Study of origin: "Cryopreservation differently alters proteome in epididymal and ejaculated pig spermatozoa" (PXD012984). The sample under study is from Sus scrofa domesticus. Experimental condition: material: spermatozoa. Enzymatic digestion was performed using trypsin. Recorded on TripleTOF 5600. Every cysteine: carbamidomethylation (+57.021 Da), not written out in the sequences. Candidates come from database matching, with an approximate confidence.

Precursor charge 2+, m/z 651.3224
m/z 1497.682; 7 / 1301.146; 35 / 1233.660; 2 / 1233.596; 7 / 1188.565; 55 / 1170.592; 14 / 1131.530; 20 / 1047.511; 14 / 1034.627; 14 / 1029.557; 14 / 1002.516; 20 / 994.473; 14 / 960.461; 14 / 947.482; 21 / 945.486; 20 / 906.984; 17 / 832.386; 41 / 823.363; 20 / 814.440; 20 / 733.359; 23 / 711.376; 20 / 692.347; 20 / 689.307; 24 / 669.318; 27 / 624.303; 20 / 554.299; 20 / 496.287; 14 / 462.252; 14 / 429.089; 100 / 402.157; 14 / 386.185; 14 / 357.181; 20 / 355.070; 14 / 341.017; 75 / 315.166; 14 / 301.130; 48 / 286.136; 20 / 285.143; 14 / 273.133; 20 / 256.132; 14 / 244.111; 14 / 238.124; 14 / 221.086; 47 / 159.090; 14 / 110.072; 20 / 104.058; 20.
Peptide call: IGDALYDMLYK (highly likely)
Modifications: none | Elemental formula: C60H92N12O18S | Calculated monoisotopic mass: 1300.6373 Da | Precursor error: -5.4 ppm | Matched intensity: 22% | Bond coverage: 7 of 10 | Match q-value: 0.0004 | Observed mass: 1300.630 Da | Order taken from the database: M8-K11
Marked peaks:
m/z 1497.682; 7 (?) / 1301.146; 35 (?) / 1233.660; 2 (?) / 1233.596; 7 (?) / 1188.565; 55 (y10) / 1170.592; 14 (?) / 1131.530; 20 (y9) / 1047.511; 14 (?) / 1034.627; 14 (?) / 1029.557; 14 (?) / 1002.516; 20 (?) / 994.473; 14 (?) / 960.461; 14 (?) / 947.482; 21 (?) / 945.486; 20 (y7) / 906.984; 17 (?) / 832.386; 41 (y6) / 823.363; 20 (?) / 814.440; 20 (?) / 733.359; 23 (?) / 711.376; 20 (?) / 692.347; 20 (?) / 689.307; 24 (?) / 669.318; 27 (y5) / 624.303; 20 (?) / 554.299; 20 (y4) / 496.287; 14 (?) / 462.252; 14 (?) / 429.089; 100 (?) / 402.157; 14 (?) / 386.185; 14 (?) / 357.181; 20 (b4) / 355.070; 14 (?) / 341.017; 75 (?) / 315.166; 14 (?) / 301.130; 48 (?) / 286.136; 20 (b3) / 285.143; 14 (?) / 273.133; 20 (?) / 256.132; 14 (?) / 244.111; 14 (?) / 238.124; 14 (?) / 221.086; 47 (?) / 159.090; 14 (?) / 110.072; 20 (?) / 104.058; 20 (?).